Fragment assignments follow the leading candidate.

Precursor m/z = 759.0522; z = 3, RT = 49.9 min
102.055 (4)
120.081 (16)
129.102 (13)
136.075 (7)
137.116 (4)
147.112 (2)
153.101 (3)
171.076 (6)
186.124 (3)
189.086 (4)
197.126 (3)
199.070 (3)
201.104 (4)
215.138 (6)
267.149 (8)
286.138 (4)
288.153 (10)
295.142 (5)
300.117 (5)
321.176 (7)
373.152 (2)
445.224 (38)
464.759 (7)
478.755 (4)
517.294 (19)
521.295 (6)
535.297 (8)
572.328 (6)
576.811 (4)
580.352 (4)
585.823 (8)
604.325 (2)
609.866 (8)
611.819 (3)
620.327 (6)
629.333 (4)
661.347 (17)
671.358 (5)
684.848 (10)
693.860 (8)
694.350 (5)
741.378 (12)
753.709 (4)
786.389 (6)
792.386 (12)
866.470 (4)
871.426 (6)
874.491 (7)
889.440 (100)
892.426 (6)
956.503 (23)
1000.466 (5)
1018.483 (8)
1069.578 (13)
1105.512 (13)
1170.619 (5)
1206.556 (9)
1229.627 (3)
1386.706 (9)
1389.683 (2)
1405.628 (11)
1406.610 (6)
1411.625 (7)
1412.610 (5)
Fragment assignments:
y1 +K	147.11
y3 +SS	321.18
y5 +PV	517.29
y6 +S	604.33
y7 +G	661.35
y8 +M	792.39
y9 +P	889.44
y9++	445.22
y10 +E	1018.48
y11 +S	1105.51
y12 +T	1206.56
b2 +GK	186.12
b6	671.36
b7 +D	786.39
b9 +GL	956.50
b9++	478.76
b10 +L	1069.58
b10++	535.30
b11 +T	1170.62
b11++	585.82
b12++ +S	629.33
b13 +E	1386.71
b13++	693.86
y1-H2O	129.10
y9-H2O	871.43
y10-H2O	1000.47
b11-H2O++	576.81
b12-H2O++	620.33
b13-H2O++	684.85
int. TS-H2O	171.08
int. TS	189.09
int. PV	197.13
int. LT	215.14
int. DGL	286.14
int. PMGS	373.15
imm. E	102.06
Candidate: GKEKEVDGLLTSEPMGSPVSSK
Certainty: 99%
Other possibilities: none in contention
PTMs: none | Elemental formula: C96H163N25O36S | Error: -2.9 ppm | Explained intensity: 70% | Bond coverage: 14 of 21 | From protein: Ataxin-2-like protein (ATXN2L, Q8WWM7) | Protein positions: 578-599 | Species: Homo sapiens | Precursor neutral mass: 2274.135 Da | Order not shown by the fragments: G1-K2, E3-V6, G8-L9, P18-V19

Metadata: The specimen is from Homo sapiens. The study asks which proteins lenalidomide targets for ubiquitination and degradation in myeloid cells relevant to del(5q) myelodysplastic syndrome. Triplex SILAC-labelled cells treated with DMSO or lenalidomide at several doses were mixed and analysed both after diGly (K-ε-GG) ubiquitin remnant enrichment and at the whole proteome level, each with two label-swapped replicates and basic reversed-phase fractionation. Sample conditions: extract: whole proteome; method: triplex SILAC (light/medium/heavy), basic reversed-phase fractionation, Q Exactive; silac mix: light lenalidomide 1 uM, medium lenalidomide 10 uM, heavy DMSO; fraction: 21. The protease used was trypsin. Which fragmentation method? HCD.